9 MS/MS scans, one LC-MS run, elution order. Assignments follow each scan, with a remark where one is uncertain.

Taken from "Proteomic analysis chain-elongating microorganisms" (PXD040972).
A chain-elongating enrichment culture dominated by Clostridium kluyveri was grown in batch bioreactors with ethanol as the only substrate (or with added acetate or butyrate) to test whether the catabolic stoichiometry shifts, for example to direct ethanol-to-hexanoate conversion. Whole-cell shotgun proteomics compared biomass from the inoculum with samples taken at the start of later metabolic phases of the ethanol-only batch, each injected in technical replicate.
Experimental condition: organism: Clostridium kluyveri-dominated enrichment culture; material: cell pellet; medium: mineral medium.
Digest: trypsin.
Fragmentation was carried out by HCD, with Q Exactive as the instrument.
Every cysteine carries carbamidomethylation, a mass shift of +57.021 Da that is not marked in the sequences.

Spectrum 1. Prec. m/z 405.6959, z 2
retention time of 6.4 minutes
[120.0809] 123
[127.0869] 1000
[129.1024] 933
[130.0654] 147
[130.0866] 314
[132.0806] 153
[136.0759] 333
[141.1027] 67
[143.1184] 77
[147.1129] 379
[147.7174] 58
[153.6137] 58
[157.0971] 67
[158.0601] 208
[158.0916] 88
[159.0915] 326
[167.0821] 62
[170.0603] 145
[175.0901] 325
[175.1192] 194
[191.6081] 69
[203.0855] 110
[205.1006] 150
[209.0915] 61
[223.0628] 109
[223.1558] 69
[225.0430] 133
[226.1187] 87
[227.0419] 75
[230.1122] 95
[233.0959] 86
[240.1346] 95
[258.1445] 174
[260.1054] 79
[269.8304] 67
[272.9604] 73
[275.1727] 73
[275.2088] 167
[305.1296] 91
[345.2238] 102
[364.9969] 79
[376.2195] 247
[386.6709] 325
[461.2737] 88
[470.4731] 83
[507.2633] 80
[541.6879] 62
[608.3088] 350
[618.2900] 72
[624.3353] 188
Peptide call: AMTMTQK (confidence 0.90)
Stretches of unproven order: A1-M2
Fragment ions: 129.10 [y1-H2O+]; 130.09 [y1-NH3+]; 147.11 [y1+]; 175.09 [a2+]; 203.09 [b2+]; 258.14 [y2-NH3+]; 275.17 [y2+]; 376.22 [y3+]; 507.26 [y4+]; 608.31 [y5+]

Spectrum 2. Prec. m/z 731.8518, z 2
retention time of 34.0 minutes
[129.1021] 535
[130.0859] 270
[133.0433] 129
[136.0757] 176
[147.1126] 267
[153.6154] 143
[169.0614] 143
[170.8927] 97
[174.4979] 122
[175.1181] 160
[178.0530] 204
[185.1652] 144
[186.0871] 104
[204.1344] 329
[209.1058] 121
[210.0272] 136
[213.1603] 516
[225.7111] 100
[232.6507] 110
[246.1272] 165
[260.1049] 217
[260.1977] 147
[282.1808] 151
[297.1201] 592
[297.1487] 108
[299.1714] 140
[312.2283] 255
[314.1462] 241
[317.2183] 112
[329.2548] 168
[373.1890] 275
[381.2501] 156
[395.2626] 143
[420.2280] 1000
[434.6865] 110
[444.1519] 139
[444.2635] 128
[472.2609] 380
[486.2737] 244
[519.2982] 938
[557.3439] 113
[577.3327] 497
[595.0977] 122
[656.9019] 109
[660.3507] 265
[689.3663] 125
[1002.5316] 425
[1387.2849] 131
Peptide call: QGQM(ox)PAQEPYLGK (confidence 0.95)
Stretches of unproven order: Q1-G2, P5-E8, P9-Y10
Fragment ions: 129.10 [y1-H2O+]; 130.09 [y1-NH3+]; 136.08 [immonium Y]; 147.11 [y1+]; 169.06 [b2-NH3+]; 186.09 [b2+]; 204.13 [y2+]; 297.12 [b3-NH3+]; 314.15 [b3+]; 317.22 [y3+]; 444.15 [b4-NH3+]; 577.33 [y5+]; 1002.53 [y9+]

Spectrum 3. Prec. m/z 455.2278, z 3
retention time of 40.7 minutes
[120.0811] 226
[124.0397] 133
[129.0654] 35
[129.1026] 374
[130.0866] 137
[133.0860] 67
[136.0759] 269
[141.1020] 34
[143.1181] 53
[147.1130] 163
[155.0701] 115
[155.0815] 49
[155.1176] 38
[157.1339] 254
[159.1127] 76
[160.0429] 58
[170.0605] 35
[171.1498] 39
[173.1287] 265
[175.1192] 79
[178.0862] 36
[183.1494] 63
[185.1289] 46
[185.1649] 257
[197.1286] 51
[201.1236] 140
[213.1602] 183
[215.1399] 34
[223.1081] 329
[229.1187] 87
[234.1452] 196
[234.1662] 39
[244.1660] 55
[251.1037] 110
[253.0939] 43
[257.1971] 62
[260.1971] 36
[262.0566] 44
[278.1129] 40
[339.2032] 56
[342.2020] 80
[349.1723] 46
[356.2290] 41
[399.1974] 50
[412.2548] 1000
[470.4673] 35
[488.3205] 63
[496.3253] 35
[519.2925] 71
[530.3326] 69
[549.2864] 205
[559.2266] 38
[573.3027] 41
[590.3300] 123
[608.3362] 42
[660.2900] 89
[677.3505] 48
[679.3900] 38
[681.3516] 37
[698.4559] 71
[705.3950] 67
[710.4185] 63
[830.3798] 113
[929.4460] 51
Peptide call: AISYVGITCHDK (confidence 0.90)
Stretches of unproven order: A1-I2, S3-Y4, G6-T8, H10-D11
Fragment ions: 129.10 [y1-H2O+]; 130.09 [y1-NH3+]; 136.08 [immonium Y]; 147.11 [y1+]; 157.13 [a2+]; 185.13 [b2+]; 244.17 [a3+]; 399.20 [y3+]; 559.23 [y4+]; 573.30 [b6-H2O+]; 830.38 [y7+]; 929.45 [y8+]

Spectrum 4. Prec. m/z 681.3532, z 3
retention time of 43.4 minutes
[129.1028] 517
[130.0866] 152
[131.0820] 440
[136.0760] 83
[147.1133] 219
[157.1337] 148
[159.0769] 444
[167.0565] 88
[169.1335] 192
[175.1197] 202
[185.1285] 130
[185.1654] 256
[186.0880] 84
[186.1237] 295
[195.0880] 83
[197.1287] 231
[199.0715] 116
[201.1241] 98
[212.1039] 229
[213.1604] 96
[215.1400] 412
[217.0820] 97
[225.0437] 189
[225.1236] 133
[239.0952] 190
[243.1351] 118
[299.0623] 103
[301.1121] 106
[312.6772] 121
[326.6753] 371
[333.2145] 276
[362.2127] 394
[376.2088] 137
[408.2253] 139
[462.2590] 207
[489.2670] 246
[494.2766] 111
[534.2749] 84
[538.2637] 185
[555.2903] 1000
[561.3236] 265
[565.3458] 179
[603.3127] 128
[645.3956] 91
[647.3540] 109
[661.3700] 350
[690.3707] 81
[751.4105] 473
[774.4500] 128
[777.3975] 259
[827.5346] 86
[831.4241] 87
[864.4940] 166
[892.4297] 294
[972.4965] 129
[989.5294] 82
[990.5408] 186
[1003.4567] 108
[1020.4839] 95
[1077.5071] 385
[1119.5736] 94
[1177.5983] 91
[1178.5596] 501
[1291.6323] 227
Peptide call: none found

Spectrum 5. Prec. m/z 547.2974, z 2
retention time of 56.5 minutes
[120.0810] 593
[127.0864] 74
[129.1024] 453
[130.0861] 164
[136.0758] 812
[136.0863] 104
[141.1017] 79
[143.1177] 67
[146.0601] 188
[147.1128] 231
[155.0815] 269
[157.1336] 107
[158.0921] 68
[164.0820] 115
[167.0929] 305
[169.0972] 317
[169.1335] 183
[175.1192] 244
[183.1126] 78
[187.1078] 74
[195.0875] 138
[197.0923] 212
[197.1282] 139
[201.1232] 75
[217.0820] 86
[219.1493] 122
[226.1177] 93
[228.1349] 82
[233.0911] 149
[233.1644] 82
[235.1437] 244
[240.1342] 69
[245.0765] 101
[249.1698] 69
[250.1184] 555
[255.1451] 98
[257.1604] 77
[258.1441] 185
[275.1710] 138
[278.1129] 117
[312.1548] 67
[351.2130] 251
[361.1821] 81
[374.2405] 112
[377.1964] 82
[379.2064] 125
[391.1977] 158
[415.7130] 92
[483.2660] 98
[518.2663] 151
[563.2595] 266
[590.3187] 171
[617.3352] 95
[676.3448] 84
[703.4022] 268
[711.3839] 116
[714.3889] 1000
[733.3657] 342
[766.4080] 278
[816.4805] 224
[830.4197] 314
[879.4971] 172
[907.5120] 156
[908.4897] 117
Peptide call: NYLLSEVQK (confidence 0.90)
Stretches of unproven order: N1-Y2, S5-E6
Fragment ions: 129.10 [y1-H2O+]; 130.09 [y1-NH3+]; 136.08 [immonium Y]; 147.11 [y1+]; 250.12 [a2+]; 257.16 [y2-H2O+]; 258.14 [y2-NH3+]; 275.17 [y2+]; 278.11 [b2+]; 374.24 [y3+]; 391.20 [b3+]; 590.32 [y5+]; 703.40 [y6+]; 816.48 [y7+]

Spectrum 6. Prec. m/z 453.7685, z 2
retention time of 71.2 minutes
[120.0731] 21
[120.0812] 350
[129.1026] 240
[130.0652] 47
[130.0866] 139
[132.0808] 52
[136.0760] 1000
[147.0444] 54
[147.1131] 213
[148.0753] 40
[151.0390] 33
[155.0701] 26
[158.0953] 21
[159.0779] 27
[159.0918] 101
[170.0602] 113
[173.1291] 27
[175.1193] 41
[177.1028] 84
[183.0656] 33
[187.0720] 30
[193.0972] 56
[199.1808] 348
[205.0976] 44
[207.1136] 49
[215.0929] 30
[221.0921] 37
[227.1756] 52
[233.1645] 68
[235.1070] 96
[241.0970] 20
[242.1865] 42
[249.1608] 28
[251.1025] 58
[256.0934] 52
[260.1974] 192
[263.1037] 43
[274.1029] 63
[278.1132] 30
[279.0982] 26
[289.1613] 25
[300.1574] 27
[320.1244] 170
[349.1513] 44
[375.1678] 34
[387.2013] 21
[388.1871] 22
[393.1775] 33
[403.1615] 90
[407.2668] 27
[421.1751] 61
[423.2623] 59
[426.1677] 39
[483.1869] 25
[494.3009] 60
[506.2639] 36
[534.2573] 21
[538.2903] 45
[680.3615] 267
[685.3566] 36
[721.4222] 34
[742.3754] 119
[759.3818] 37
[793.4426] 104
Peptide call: LLGESFIK (confidence 0.95)
Stretches of unproven order: G3-E4
Fragment ions: 120.08 [immonium F]; 129.10 [y1-H2O+]; 130.09 [y1-NH3+]; 147.11 [y1+]; 199.18 [a2+]; 227.18 [b2+]; 242.19 [y2-H2O+]; 256.09 [int. GES-H2O]; 260.20 [y2+]; 274.10 [int. GES]; 300.16 [int. LGE]; 407.27 [y3+]; 421.18 [int. GESF]; 494.30 [y4+]; 680.36 [y6+]; 793.44 [y7+]

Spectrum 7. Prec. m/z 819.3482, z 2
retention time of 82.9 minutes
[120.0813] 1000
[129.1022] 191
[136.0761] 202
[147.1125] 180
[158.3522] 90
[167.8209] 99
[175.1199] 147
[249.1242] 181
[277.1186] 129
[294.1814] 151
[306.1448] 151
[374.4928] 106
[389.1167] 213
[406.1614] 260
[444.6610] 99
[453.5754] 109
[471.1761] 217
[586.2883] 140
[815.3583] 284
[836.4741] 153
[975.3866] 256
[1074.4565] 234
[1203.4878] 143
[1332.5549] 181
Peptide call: SAFEEVCGGDYEFK (confidence 0.90)
Stretches of unproven order: S1-F3, G8-D10, Y11-E12
Fragment ions: 120.08 [immonium F]; 129.10 [y1-H2O+]; 136.08 [immonium Y]; 147.11 [y1+]; 249.12 [int. FE-CO]; 277.12 [int. FE]; 294.18 [y2+]; 306.14 [b3+]; 406.16 [int. FEE]; 586.29 [y4+]; 815.36 [y7+]; 975.39 [y8+]; 1074.46 [y9+]; 1203.49 [y10+]; 1332.55 [y11+]

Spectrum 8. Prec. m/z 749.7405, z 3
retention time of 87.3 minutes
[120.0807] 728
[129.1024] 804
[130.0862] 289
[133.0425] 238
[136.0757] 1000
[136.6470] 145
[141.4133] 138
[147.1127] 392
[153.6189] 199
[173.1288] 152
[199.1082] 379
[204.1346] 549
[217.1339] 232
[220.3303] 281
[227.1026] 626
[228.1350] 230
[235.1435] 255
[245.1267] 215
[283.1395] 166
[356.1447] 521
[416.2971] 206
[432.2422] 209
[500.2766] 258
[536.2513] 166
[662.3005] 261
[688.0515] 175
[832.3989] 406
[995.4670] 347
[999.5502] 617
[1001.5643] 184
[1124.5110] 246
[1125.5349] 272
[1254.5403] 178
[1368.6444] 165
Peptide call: no peptide assigned

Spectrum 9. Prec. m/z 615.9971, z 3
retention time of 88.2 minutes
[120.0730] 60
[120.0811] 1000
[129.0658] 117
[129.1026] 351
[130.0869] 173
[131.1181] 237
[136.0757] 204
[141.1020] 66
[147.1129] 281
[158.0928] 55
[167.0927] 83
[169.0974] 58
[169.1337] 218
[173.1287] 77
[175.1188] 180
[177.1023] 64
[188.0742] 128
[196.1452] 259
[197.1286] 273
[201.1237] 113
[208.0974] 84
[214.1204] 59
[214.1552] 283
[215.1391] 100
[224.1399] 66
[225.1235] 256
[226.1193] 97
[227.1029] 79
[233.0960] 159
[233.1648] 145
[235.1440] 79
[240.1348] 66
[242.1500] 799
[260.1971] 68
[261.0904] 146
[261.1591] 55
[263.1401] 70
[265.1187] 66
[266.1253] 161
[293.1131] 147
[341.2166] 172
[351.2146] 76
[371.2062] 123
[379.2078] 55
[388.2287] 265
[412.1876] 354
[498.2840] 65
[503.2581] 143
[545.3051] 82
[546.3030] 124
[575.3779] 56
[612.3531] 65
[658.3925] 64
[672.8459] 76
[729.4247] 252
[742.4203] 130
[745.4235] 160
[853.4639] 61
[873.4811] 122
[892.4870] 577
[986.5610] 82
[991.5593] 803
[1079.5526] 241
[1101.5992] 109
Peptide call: QIFIAGHPEYDTLTLK (confidence 0.90)
Stretches of unproven order: Q1-I2, F3-I4, A5-H7, P8-E9, Y10-D11, T12-T14
Fragment ions: 120.08 [immonium F]; 129.10 [y1-H2O+]; 130.09 [y1-NH3+]; 136.08 [immonium Y]; 147.11 [y1+]; 214.16 [a2+]; 224.14 [b2-H2O+]; 225.12 [b2-NH3+]; 242.15 [b2+]; 260.20 [y2+]; 266.13 [int. AGH]; 371.21 [b3-H2O+]; 379.21 [int. IAGH]; 575.38 [y5+]; 612.35 [b6-H2O+]; 672.85 [y12++]; 853.46 [y7+]; 1079.55 [y9+]
Likely interfering peptide: IQVYILDVNR/2 at m/z 616.85, with 175.12 [y1+]; 341.22 [b3+]; 388.23 [y3+]; 503.26 [y4+]; 729.42 [y6+]; 892.49 [y7+]; 991.56 [y8+]